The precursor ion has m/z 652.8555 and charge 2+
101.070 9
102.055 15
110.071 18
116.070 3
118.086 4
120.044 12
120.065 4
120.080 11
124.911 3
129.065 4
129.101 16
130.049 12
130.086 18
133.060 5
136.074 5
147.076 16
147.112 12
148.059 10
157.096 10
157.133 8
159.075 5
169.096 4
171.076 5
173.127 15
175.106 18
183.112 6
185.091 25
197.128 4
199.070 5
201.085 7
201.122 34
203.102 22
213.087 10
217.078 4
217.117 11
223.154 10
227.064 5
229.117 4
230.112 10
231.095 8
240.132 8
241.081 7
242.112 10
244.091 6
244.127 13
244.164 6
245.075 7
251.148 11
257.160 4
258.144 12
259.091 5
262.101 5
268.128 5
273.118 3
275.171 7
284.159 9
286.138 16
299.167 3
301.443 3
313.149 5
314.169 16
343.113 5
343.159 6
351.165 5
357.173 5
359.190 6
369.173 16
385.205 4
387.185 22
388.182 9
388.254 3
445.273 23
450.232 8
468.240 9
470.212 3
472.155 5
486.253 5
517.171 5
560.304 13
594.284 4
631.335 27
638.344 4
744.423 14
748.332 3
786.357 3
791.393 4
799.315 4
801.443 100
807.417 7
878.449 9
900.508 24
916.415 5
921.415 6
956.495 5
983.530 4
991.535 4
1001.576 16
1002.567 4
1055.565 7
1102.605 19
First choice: TTTTVGLADGLQK
Confidence: 99%
Elemental formula: C55H97N15O21; Intensity explained: 43%; Backbone bonds with an ion: 10 of 12; Organism: Blautia producta; Order taken from the database: none
Peak annotations:
- 101.070: imm. Q
- 129.101: y1-H2O
- 130.086: y1-NH3
- 147.112: y1
- 175.106: a2
- 185.091: b2-H2O
- 203.102: b2
- 244.091: int(ADG)
- 257.160: y2-H2O
- 258.144: y2-NH3
- 275.171: y2
- 286.138: b3-H2O
- 299.167: int(GLQ)
- 357.173: int(GLAD)
- 359.190: int(TTVG)
- 387.185: b4-H2O
- 388.254: y3
- 445.273: y4
- 486.253: b5-H2O
- 560.304: y5
- 631.335: y6
- 744.423: y7
- 801.443: y8
- 900.508: y9
- 1102.605: y11

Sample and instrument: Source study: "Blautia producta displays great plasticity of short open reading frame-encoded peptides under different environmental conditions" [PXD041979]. Sample species: Blautia producta ATCC 27340 = DSM 2950. Cells were lysed by freeze-thaw in guanidine buffer. Large proteins were depleted by ACN precipitation with NaCl/TFA (acidic) or TEAB (basic). Samples were trypsin-digested for bottom-up C18 nanoLC-MS/MS (Q Exactive Plus, DDA HCD) or run intact by top-down C4 LC-FAIMS-MS/MS (Orbitrap Fusion Lumos). Experimental condition: strain: DSM 2950; genome: CP039126; material: cells; time: exponential phase; medium: YCFA; extract: low-molecular-weight fraction, basic depletion (ACN/TEAB). Digestion enzyme: trypsin. MS2 fragmentation method: HCD.